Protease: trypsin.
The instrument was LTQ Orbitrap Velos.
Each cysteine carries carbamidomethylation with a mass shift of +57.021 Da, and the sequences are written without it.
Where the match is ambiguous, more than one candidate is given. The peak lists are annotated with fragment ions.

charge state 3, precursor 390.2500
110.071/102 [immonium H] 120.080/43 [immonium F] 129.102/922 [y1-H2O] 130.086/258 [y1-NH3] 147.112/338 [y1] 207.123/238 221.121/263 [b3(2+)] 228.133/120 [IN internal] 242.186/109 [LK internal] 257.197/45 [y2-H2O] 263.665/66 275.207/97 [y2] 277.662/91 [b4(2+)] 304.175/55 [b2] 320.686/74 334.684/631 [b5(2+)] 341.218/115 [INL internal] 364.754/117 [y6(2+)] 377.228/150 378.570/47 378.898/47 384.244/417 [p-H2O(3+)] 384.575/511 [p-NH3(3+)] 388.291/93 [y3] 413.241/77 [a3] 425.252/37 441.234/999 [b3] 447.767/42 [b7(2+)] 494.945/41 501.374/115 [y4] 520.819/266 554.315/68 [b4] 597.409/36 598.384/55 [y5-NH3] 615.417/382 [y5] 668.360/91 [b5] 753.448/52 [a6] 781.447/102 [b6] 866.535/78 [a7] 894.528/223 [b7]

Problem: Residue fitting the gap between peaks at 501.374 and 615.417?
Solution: Measured gap 114.043 versus residue mass 114.043: a match to asparagine (N).

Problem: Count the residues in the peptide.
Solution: Length: 9 residues.

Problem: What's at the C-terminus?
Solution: Lysine, symbol K.

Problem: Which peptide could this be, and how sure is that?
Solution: RFHINLLKK
Match confidence: 0.99
Alternatives: none found

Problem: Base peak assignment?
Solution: The ion at m/z 441.234 is b3, corresponding to the first 3 residues (RFH), charge 1+.

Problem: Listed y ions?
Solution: y1, y2, y3, y4, y5 and y6.

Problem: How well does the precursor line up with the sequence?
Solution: Against the calculated m/z of 390.2486, the error is +3.5 ppm.

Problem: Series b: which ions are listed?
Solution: b2, b3, b4, b5, b6 and b7.